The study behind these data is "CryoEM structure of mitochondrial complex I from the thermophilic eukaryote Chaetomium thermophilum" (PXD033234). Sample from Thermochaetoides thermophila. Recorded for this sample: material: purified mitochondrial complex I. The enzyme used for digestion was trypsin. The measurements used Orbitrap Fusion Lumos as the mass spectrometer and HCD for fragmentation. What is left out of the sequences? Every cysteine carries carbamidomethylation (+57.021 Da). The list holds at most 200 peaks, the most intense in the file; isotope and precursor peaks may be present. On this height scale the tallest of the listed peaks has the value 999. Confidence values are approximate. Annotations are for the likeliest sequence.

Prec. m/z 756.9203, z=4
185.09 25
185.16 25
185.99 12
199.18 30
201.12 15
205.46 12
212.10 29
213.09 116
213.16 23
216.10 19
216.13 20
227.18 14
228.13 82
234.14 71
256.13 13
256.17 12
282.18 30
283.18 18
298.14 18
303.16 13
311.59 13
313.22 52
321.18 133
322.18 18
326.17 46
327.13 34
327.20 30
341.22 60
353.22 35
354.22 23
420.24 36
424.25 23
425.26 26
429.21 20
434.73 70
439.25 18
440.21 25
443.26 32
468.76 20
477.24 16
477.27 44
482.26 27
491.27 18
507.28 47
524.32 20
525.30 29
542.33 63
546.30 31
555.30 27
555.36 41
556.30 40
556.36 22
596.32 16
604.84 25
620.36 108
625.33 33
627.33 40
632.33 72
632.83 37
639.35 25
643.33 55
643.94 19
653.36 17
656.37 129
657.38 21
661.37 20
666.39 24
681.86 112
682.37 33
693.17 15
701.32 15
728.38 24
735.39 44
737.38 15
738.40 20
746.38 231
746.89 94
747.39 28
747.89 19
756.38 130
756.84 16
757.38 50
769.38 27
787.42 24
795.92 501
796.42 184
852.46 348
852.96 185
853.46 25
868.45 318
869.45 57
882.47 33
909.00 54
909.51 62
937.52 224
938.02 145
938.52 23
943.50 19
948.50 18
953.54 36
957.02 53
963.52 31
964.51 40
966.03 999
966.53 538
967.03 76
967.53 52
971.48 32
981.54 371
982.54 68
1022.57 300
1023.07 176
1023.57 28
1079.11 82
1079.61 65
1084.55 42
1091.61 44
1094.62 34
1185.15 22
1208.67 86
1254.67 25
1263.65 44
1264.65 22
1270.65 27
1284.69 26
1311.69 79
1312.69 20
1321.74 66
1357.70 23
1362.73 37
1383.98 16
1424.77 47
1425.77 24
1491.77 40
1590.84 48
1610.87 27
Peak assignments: 234.14 (y(2) +SK), 321.18 (y(3) +S), 420.24 (y(4) +V), 507.28 (y(5) +S), 620.36 (y(6) +L), 735.39 (y(7) +D), 1091.61 (y(10) +RTV), 546.30 (y(10)²⁺), 1263.65 (y(12) +GD), 632.33 (y(12)²⁺), 1362.73 (y(13) +V), 681.86 (y(13)²⁺), 1491.77 (y(14) +E), 746.38 (y(14)²⁺), 1590.84 (y(15) +V), 795.92 (y(15)²⁺), 852.46 (y(16)²⁺ +I), 909.00 (y(17)²⁺ +L), 937.52 (y(18)²⁺ +G), 966.03 (y(19)²⁺ +G), 1022.57 (y(20)²⁺ +I), 1079.11 (y(21)²⁺ +I), 1185.15 (y(23)²⁺ +PD), 443.26 (b(4)), 542.33 (b(5) +V), 656.37 (b(6) +N), 868.45 (b(8) +PD), 434.73 (b(8)²⁺), 981.54 (b(9) +I), 491.27 (b(9)²⁺), 1094.62 (b(10) +I), 1208.67 (b(12) +GG), 604.84 (b(12)²⁺), 1321.74 (b(13) +L), 661.37 (b(13)²⁺), 216.13 (y(2)-H2O), 303.16 (y(3)-H2O), 737.38 (y(14)-H2O²⁺), 957.02 (y(19)-H2O²⁺), 524.32 (b(5)-H2O), 525.30 (b(5)-NH3), 639.35 (b(6)-NH3), 963.52 (b(9)-H2O), 964.51 (b(9)-NH3), 482.26 (b(9)-H2O²⁺), 596.32 (b(12)-NH3²⁺), 953.54 (a(9)), 185.09 (internal-PD-CO), 185.16 (internal-IV-CO), 199.18 (internal-II-CO), 201.12 (internal-TV), 212.10 (internal-NP), 213.09 (internal-PD), 213.16 (internal-IV), 216.10 (internal-NT), 227.18 (internal-II), 228.13 (internal-IGG), 326.17 (internal-PDI), 327.13 (internal-NPD), 341.22 (internal-IIGG), 429.21 (internal-NTVN), 439.25 (internal-PDII), 440.21 (internal-NPDI), 322.18 (y(3) M+1), 632.83 (y(12)²⁺ M+1), 657.38 (b(6) M+1), 682.37 (y(13)²⁺ M+1), 746.89 (y(14)²⁺ M+1), 747.39 (y(14)²⁺ M+2), 747.89 (y(14)²⁺ M+3), 796.42 (y(15)²⁺ M+1), 852.96 (y(16)²⁺ M+1), 853.46 (y(16)²⁺ M+2), 869.45 (b(8) M+1), 909.51 (y(17)²⁺ M+1), 938.02 (y(18)²⁺ M+1), 938.52 (y(18)²⁺ M+2), 966.53 (y(19)²⁺ M+1), 967.03 (y(19)²⁺ M+2), 967.53 (y(19)²⁺ M+3), 982.54 (b(9) M+1), 1023.07 (y(20)²⁺ M+1), 1023.57 (y(20)²⁺ M+2), 1079.61 (y(21)²⁺ M+1), 1264.65 (y(12) M+1)
Putative peptide: VKNTVNPDIIGGLIVEVGDRTVDLSVSSK 0.99
Mods: none; Formula: C131H226N36O45; Monoisotopic mass: 3023.6503 Da; Mass error: +0.6 ppm; Bond coverage: 20 of 28; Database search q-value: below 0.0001; Neutral mass: 3023.652 Da